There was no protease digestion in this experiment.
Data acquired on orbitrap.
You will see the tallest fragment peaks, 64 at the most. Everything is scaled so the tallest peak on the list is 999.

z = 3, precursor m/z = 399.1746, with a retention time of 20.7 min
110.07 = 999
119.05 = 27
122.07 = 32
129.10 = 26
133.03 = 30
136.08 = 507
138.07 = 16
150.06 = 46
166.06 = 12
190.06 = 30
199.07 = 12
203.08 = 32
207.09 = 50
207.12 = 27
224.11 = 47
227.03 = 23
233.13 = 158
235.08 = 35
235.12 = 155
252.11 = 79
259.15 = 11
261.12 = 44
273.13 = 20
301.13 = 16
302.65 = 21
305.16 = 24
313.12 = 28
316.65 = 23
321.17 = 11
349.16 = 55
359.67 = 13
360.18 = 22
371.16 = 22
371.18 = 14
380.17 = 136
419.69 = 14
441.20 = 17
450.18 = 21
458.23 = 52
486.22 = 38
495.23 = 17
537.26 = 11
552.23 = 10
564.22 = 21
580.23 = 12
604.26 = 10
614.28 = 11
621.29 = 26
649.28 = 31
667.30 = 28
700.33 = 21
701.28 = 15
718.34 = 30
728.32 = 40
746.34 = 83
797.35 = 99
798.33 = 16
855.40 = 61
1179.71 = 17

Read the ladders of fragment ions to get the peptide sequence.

A precursor at m/z 399.1746 with charge 3+ means a neutral mass of 1194.502 Da.

Take water plus a proton (19.018) as the start and read the y series from the C-terminus:
y1 150.06: +131.04 = M
y2 313.12: +163.06 = Y
y3 450.18: +137.06 = H
y4 564.22: +114.04 = N
y5 701.28: +137.06 = H
y6 798.33: +97.05 = P
What remains between the final y ion and the whole peptide (MH+)? 397.18 = an unresolved gap

In the b series, reading runs from the N-terminus and begins at a proton (1.007):
b2 235.12: +234.11 = possibly A + Y, or F + S, or H + P (order not shown)
b4 495.23: +260.11 = possibly L/I + M(+15.99), or P + Y (order not shown)
b6 746.34: +251.11 = possibly H + N (order not shown)
Mass difference, last b ion to MH+ minus H2O: 431.16 = an unresolved gap

From b 235.12, y 798.33 and the neutral mass: 163.07 = Y

So far the sequence reads <gap 234.11>YPHNHYM, with masses in place of the unread parts.

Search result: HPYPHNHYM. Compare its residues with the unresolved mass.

HP accounts for the 234.11 gap (calc. 234.112).
Its calculated mass is 1194.503 Da, and the precursor gives 1194.502.

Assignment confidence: 0.99
Peaks accounted for: y1 = 150.06, y2 = 313.12, y3 = 450.18, y4 = 564.22, y5 = 701.28, y6 = 798.33, b2 = 235.12, b4 = 495.23, b5++ = 316.65, b6 = 746.34, b3-H2O = 380.17, b5-H2O = 614.28, b6-H2O = 728.32, a2 = 207.12, a6 = 718.34, internal HN-CO = 224.11, internal PY-CO = 233.13, internal HN = 252.11, internal PY = 261.12, internal HY-CO = 273.13, internal HY = 301.13, internal PHN = 349.16, internal PHNH = 486.22, internal HNHY = 552.23, internal PHNHY = 649.28, Imm-H = 110.07, Imm-Y = 136.08